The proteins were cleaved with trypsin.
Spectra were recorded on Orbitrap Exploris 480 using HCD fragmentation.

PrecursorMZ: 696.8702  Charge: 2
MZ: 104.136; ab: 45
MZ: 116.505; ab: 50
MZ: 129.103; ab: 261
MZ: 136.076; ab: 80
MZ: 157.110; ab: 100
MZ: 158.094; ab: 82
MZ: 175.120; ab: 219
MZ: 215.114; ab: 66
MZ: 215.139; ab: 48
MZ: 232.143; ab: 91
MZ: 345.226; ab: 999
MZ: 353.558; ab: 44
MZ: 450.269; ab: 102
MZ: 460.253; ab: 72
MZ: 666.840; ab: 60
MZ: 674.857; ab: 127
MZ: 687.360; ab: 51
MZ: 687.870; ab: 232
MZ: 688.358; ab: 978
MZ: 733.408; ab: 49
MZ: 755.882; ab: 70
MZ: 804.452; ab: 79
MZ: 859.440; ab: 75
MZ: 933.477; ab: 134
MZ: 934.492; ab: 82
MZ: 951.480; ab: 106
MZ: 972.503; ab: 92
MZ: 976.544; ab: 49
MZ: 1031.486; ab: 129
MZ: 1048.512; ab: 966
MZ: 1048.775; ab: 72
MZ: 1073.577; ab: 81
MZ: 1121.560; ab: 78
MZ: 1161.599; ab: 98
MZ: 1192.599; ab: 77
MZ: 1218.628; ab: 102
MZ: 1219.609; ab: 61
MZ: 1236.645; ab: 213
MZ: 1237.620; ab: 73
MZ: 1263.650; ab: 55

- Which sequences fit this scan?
  RYTLAQAEDLGR (confidence 0.99)

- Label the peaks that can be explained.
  {"y1": 175.120, "y2": 232.143, "y3": 345.226, "y4": 460.253, "y8": 859.440, "y9": 972.503, "y10": 1073.577, "y11": 1236.645, "b6": 733.408, "b7": 804.452, "b8": 933.477, "b9": 1048.512, "b10": 1161.599, "b11": 1218.628, "y1-H2O": 157.110, "y1-NH3": 158.094, "y2-NH3": 215.114, "y11-NH3": 1219.609, "b9-NH3": 1031.486, "prec-H2O^2": 687.870, "prec-NH3^2": 688.358, "TL internal": 215.139, "Y immonium": 136.076}

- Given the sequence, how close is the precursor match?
  +7.3 ppm, based on a calculated m/z of 696.8651.

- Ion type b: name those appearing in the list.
  b6, b7, b8, b9, b10 and b11.